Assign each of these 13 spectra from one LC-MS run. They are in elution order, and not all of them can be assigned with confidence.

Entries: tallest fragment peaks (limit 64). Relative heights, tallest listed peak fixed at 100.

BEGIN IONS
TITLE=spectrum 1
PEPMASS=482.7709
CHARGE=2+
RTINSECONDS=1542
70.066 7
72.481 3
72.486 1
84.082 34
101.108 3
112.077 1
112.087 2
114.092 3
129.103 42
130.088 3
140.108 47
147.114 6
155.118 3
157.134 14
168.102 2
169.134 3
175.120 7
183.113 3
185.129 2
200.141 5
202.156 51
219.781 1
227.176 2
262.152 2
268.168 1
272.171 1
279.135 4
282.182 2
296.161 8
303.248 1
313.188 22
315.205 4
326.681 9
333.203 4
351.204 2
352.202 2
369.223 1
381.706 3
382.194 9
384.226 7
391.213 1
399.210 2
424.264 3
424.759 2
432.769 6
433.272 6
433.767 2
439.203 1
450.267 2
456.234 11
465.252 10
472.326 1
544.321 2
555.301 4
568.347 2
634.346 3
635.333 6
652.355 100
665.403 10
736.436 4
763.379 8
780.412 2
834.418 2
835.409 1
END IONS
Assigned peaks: y6 652.355, b2 313.188, a1 157.134, y4 456.234, y7-NH3^2 382.194, y6^2 326.681, b2-NH3 296.161, y1 175.120, imm(P) 70.066, y6-NH3 635.333, y5 555.301, y6-H2O 634.346, y7-H2O^2 381.706, y7 780.412, y2 262.152, imm(R-NH3) 112.087, y3 399.210, b6^2 352.202, y4-NH3 439.203, internal PVGH 391.213
Hits:
1. K(+56.03)QPVGHSR, probability 80%
2. (+56.03)-KQPVGHSR, probability 10%
Species: Homo sapiens

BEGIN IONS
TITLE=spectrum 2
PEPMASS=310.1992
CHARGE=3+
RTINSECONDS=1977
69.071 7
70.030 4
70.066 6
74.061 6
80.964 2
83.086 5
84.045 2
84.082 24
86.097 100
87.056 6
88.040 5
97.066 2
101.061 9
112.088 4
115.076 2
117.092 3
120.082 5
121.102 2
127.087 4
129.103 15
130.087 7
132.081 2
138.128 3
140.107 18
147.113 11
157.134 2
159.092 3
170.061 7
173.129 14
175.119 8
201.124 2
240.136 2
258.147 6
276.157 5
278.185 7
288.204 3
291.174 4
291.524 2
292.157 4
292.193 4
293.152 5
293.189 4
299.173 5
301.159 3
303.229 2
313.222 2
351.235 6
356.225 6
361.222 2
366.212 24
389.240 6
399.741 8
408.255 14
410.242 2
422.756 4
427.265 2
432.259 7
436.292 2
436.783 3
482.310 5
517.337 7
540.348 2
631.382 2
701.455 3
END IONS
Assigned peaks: imm(L/I) 86.097, imm(K-NH3) 84.082, y1-H2O 129.103, y6^2 408.255, y1 147.113, y6-NH3^2 399.741, y1-NH3 130.087, y4 517.337, y3 389.240, y1^2 74.061, imm(N) 87.056, y2-H2O 258.147, y5^2 351.235, internal NK(+56.03) 299.173, y2 276.157, y5 701.455, b4 540.348, imm(E-H2O) 84.045, internal NK(+56.03)K 427.265, internal K(+56.03)K 313.222
Hits:
1. INK(+56.03)KIEK, probability 85%
2. INKK(+56.03)IEK, probability 5%
Intensity explained: 52%; Species: Bos taurus

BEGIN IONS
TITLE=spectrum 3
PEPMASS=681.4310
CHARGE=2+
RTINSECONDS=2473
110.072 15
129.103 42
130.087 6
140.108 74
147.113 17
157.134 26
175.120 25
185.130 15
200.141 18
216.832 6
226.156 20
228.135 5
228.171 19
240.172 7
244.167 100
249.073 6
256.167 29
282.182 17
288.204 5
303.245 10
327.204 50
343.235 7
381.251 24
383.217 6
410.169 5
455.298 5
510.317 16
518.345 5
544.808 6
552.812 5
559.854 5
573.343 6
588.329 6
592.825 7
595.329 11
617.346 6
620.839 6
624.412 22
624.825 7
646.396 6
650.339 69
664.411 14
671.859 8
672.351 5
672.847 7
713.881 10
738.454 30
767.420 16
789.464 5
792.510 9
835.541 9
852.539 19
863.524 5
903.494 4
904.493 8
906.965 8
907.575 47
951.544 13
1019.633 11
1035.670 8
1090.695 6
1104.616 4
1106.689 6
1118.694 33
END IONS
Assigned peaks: y2 244.167, b3 327.204, y8 907.575, y1-H2O 129.103, b10 1118.694, b7 738.454, b2 256.167, a1 157.134, internal VPK(+56.03) 381.251, y5 624.412, y2-H2O 226.156, a2 228.171, internal AK 200.141, y1 147.113, internal PK(+56.03) 282.182, b9^2 510.317, b9 1019.633, y7-H2O 792.510, y9 1035.670, y3 343.235, y10 1106.689, y1-NH3 130.087, b4 455.298, b10^2 559.854
Hits:
1. K(+56.03)AAKPSVPK(+56.03)VPK, probability 85%
Intensity explained: 55%; Species: Homo sapiens

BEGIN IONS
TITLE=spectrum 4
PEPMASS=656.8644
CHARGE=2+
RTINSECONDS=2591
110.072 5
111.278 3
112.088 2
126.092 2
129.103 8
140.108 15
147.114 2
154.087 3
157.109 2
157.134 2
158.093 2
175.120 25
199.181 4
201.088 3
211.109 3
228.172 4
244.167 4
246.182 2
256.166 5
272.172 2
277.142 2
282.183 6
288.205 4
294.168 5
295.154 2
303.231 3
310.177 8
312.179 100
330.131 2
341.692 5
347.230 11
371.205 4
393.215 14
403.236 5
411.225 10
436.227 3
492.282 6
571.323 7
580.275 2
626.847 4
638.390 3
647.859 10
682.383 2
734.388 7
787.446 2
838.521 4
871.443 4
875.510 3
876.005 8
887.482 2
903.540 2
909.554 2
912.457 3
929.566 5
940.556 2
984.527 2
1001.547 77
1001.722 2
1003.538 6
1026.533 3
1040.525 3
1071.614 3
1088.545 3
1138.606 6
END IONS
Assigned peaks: y2 312.179, b8 1001.547, y1 175.120, precursor-H2O^2 647.859, b9 1138.606, y2-H2O 294.168, y5^2 341.692, b3 403.236, imm(H) 110.072, b2 256.166, a2 228.172, internal DRV 371.205, y8-NH3 1040.525, a1 157.134, b8-NH3 984.527, y2-NH3 295.154, y1-NH3 158.093, b6 787.446, y1-H2O 157.109, y5 682.383, imm(R-NH3) 112.088
Hits:
1. K(+56.03)AFLDRVDHR, probability 85%
Intensity explained: 58%; Species: Homo sapiens

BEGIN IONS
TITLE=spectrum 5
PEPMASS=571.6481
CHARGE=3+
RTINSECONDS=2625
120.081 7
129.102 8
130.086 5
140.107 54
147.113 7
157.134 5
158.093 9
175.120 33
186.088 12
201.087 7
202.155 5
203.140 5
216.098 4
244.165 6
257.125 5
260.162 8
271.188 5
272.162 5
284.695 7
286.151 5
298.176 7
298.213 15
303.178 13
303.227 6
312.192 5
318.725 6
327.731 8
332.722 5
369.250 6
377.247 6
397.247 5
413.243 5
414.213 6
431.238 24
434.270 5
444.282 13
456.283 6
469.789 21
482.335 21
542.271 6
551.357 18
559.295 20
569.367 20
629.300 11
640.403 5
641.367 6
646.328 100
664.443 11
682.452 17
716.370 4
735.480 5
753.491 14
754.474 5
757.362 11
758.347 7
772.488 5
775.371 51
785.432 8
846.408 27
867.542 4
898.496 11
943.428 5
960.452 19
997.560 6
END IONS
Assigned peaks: y5 646.328, y6 775.371, y1 175.120, y7 846.408, y3 431.238, b3 482.335, b8^2 469.789, y4 559.295, b4 569.367, y8 960.452, b4-H2O 551.357, b5 682.452, b2 298.213, b6 753.491, y2 303.178, internal AN 186.088, y6-H2O 757.362, b5-H2O 664.443, y5-NH3 629.300, y1-NH3 158.093, internal AE 201.087, y6-NH3 758.347, b6^2 377.247, internal K(+56.03)K(+56.03) 369.250, internal K(+56.03)S-CO 244.165, internal K(+56.03)K(+56.03)S 456.283, y3-NH3 414.213, y4-NH3 542.271, b7^2 434.270, b6-H2O 735.480, b5-H2O^2 332.722, y2-NH3 286.151, internal QQ 257.125, y8-NH3 943.428, internal K(+56.03)S 272.162, internal SQ 216.098
Hits:
1. LK(+56.03)K(+56.03)SLANAESQQQR, probability 70%

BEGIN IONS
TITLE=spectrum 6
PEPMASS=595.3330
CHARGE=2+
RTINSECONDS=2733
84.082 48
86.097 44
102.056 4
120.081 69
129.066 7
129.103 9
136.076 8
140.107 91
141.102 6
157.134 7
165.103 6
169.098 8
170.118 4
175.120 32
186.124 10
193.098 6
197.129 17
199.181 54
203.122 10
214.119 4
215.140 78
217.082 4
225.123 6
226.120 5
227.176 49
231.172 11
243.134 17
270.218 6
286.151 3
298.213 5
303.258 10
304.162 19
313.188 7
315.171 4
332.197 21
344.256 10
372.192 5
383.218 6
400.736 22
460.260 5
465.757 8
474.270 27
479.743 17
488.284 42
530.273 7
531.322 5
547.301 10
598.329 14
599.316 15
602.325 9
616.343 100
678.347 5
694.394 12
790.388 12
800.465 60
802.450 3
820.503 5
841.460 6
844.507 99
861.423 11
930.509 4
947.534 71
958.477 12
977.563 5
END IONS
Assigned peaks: y4 616.343, a2 215.140, y6 947.534, imm(F) 120.081, y5 800.465, imm(L/I) 86.097, y3 488.284, y1 175.120, y6^2 474.270, y5^2 400.736, internal FK(+56.03) 332.197, y2 304.162, b2 243.134, y4-NH3 599.316, y4-H2O 598.329, y6-NH3^2 465.757, internal K(+56.03)Q 313.188, b2-H2O 225.123, b3-H2O 372.192, internal FK(+56.03)Q 460.260, y6-NH3 930.509, a1 102.056, y2-H2O 286.151
Hits:
1. EIFK(+56.03)QK(+56.03)ER, probability 90%
Intensity explained: 52%; Species: Homo sapiens

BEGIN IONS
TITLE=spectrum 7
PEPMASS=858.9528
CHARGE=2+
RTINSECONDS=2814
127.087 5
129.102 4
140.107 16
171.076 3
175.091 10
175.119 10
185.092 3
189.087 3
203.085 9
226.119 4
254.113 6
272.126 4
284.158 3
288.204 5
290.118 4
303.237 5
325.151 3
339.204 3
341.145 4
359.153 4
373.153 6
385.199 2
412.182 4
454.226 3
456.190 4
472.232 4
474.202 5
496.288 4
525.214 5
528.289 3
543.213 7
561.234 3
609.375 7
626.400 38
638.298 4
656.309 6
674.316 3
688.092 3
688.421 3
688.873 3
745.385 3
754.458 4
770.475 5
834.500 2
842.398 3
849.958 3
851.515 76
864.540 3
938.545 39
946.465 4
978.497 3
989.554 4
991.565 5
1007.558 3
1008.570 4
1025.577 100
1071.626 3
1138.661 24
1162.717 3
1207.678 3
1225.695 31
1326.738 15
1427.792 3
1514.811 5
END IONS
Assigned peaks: y9 1025.577, y7 851.515, y8 938.545, y5 626.400, y11 1225.695, y10 1138.661, y12 1326.738, a2 175.091, y1 175.119, b2 203.085, y5-NH3 609.375, b4-H2O 373.153, internal SSP-H2O 254.113, y2 288.204, y14 1514.811, b5-H2O 474.202, internal SSP 272.126, b3 290.118, y6 754.458, internal PQ 226.119, y9-H2O 13C 1008.570, internal SP 185.092, y9-H2O 1007.558, internal ST 189.087, b6-H2O 561.234, b7-H2O 674.316, internal ST-H2O 171.076, y13 1427.792, y11-H2O 1207.678, internal PGK(+56.03) 339.204
Hits:
1. AMSTTSISSPQPGK(+56.03)LR, probability 90%
Intensity explained: 75%; Species: Homo sapiens

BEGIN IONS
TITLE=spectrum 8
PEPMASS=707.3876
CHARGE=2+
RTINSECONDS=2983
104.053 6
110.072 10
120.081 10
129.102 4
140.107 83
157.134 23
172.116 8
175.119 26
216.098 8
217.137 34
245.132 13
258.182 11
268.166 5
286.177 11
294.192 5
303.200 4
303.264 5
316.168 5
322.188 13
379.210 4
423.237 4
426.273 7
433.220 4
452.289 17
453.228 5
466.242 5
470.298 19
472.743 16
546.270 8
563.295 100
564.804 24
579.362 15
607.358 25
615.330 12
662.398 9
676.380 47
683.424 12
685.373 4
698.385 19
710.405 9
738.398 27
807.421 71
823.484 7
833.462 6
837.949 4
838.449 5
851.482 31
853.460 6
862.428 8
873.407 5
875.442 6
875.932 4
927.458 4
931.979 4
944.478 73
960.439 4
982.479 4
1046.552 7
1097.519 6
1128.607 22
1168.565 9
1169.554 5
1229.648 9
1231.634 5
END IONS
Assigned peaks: y5 563.295, y8 944.478, y7 807.421, y6 676.380, internal ML-CO 217.137, b6 851.482, b5 738.398, y1 175.119, b4 607.358, y9^2 564.804, a1 157.134, y9 1128.607, b3 470.298, precursor-H2O^2 698.385, b3-H2O 452.289, y8^2 472.743, a4 579.362, y2 322.188, internal ML 245.132, y10^2 615.330, a2 258.182, b2 286.177, imm(H) 110.072, imm(F) 120.081, y10 1229.648, a5 710.405, y5-NH3 546.270, a6 823.484, imm(M) 104.053, b2-H2O 268.166, y4 466.242, internal K(+56.03)HM 453.228, internal TK(+56.03)H 423.237, y3 379.210, y8-NH3 927.458
Hits:
1. K(+56.03)TK(+56.03)HMLPSGFR, probability 50%
2. (+56.03)-KTK(+56.03)HMLPSGFR, probability 40%
Species: Homo sapiens

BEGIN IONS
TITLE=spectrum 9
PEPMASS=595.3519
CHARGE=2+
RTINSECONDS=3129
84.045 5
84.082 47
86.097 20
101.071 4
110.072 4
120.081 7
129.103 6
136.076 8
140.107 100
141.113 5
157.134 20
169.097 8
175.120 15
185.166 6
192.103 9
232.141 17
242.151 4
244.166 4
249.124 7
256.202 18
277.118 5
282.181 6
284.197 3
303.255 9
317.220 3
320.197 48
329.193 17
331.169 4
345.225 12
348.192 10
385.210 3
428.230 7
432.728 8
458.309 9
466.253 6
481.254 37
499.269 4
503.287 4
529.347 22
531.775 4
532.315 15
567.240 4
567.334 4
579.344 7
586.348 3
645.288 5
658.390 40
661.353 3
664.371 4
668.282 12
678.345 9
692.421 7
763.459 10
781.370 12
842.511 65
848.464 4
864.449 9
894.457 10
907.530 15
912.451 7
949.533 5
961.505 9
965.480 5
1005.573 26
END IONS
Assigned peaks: y7 842.511, a2 320.197, y6 658.390, y8 1005.573, y5 529.347, imm(L/I) 86.097, a1 157.134, y2 232.141, y1 175.120, b3 532.315, y3 345.225, b2 348.192, y4 458.309, imm(Y) 136.076, imm(E-H2O) 84.045, y8^2 503.287, b2-NH3 331.169, internal K(+56.03)EA 385.210, internal LLG 284.197, b4 661.353, precursor-H2O^2 586.348
Hits:
1. K(+56.03)YK(+56.03)EALLGR, probability 85%
Intensity explained: 43%; Species: Homo sapiens

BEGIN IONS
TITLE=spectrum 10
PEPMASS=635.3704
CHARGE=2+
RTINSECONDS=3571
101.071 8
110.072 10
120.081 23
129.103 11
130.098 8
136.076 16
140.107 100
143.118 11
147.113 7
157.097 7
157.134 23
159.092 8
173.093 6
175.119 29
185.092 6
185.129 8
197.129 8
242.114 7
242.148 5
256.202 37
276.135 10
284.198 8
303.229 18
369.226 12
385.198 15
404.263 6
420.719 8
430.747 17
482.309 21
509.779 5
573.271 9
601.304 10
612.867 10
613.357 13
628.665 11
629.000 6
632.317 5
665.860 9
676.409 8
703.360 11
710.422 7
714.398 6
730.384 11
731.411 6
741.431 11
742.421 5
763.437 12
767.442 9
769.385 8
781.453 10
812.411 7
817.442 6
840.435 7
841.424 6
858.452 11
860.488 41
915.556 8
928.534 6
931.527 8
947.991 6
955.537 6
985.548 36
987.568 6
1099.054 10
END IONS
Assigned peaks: a2 256.202, y9 985.548, y1 175.119, imm(F) 120.081, a1 157.134, y4 482.309, y3 369.226, y7 781.453, internal GFA 276.135, b2 284.198, y6 710.422, y8 928.534
Hits:
1. K(+56.03)VGFALDLPPR at M+1, probability 40%

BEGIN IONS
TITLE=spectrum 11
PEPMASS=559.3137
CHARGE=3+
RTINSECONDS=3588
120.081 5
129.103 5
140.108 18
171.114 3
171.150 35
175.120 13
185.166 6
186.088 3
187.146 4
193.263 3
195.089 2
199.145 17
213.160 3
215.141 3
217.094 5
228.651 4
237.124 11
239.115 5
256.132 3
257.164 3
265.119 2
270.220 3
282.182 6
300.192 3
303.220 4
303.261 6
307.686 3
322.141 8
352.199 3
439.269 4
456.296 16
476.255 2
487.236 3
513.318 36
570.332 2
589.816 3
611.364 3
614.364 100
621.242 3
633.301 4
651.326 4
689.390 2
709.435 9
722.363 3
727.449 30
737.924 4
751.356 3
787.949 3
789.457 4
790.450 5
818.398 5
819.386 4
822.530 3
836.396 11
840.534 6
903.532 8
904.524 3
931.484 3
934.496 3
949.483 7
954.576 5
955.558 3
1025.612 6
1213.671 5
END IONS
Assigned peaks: y5 614.364, y4 513.318, a2 171.150, y6 727.449, b2 199.145, y3 456.296, y1 175.120, internal TY-CO 237.124, b8 836.396, y6-H2O 709.435, internal TYG 322.141, b9 949.483, y7 840.534, y9 1025.612, b3-H2O 282.182, y8 954.576, b8-H2O 818.398, y11 1213.671, y3^2 228.651, b8-NH3 819.386, b6 651.326, y3-NH3 439.269, internal LT-CO 187.146, b6-H2O 633.301, y5^2 307.686, y4^2 257.164, internal AN 186.088, b7 722.363, b3 300.192, internal TGP 256.132, y7-H2O 822.530, internal LT 215.141, b9-H2O 931.484, internal TY 265.119
Hits:
1. VVTYGMANLLTGPK(+56.03)R, probability 90%
Intensity explained: 76%; Species: Homo sapiens

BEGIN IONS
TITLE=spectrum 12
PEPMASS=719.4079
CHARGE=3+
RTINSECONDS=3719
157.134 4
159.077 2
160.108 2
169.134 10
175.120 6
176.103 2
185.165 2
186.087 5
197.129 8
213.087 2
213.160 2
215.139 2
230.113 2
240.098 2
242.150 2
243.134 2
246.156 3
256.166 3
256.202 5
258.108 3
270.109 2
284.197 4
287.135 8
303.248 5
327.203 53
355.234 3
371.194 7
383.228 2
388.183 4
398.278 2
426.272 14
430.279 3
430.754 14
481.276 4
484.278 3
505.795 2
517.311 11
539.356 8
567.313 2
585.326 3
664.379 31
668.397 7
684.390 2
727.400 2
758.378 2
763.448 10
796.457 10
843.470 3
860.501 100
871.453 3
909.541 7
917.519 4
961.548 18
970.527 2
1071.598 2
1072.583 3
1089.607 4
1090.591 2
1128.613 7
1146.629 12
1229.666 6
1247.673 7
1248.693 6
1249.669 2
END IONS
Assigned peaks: y7 860.501, b3 327.203, y5 664.379, y8 961.548, b4 426.272, y7^2 430.754, y10 1146.629, y4 517.311, internal PV-CO 169.134, b7 796.457, y6 763.448, internal PV 197.129, internal TGQ 287.135, b5 539.356, internal LEQ 371.194, y11 1247.673, y10-H2O 1128.613, b6 668.397, b8 909.541, y11-H2O 1229.666, y1 175.120, internal GQ 186.087, internal K(+56.03)V-CO 256.202, y8^2 481.276, internal K(+56.03)V 284.197, y9 1089.607, internal TGQT 388.183, internal EQ 258.108, internal AK(+56.03) 256.166, y2 246.156, y3 430.279, y7-NH3 843.470, y9-NH3 1072.583, internal AK(+56.03)V 355.234, internal LEQL 484.278, y9-H2O 1071.598, internal LT 215.139, internal QL 242.150, internal EQ-H2O 240.098, internal TG 159.077, a4 398.278, internal QT 230.113, internal VL 213.160, b9^2 505.795, internal LE 243.134, internal VL-CO 185.165
Hits:
1. AAK(+56.03)VLEQLTGQTPVFSK(+56.03)AR, probability 90%
Intensity explained: 90%; Species: Homo sapiens

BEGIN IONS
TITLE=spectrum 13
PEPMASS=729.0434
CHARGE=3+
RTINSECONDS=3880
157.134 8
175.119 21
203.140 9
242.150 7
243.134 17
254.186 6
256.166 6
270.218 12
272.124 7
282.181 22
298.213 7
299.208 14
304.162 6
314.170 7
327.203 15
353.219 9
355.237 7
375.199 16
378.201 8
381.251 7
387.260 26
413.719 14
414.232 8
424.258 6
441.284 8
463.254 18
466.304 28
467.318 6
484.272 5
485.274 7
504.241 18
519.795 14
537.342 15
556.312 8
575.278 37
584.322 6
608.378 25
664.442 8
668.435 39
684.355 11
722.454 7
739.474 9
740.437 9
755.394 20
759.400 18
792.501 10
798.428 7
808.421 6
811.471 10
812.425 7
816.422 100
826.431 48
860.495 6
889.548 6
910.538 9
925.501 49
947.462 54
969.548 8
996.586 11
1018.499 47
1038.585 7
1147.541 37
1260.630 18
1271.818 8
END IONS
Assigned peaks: y7 816.422, y8 947.462, b9 925.501, b8 826.431, y9 1018.499, y10 1147.541, y5 575.278, y1 175.119, b7 755.394, y6 759.400, y4 504.241, y11 1260.630, b9^2 463.254, internal IE 243.134, y3 375.199, b10^2 519.795, b8^2 413.719, a2 270.218, b6 684.355, a1 157.134, b7^2 378.201, internal AEA 272.124, b10 1038.585, internal GK(+56.03) 242.150, b3 355.237, b2 298.213, internal IEA 314.170, b11^2 584.322, y2 304.162, internal K(+56.03)A 256.166, b8-H2O 808.421, b4 484.272
Hits:
1. K(+56.03)IGEAEAAVIEAMGK(+56.03)AEAER, probability 45%
2. (+56.03)-KIGEAEAAVIEAMGK(+56.03)AEAER, probability 40%
Species: Homo sapiens

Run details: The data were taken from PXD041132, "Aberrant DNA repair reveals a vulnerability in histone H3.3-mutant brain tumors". Source species: Homo sapiens. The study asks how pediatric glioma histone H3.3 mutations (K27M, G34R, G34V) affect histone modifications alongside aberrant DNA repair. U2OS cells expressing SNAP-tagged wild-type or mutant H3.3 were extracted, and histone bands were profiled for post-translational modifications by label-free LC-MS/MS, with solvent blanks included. Recorded for this sample: strain: U2OS; material: cells (histone gel bands from total extract). For digestion, trypsin was used. Data were collected with HCD fragmentation on Q Exactive HF.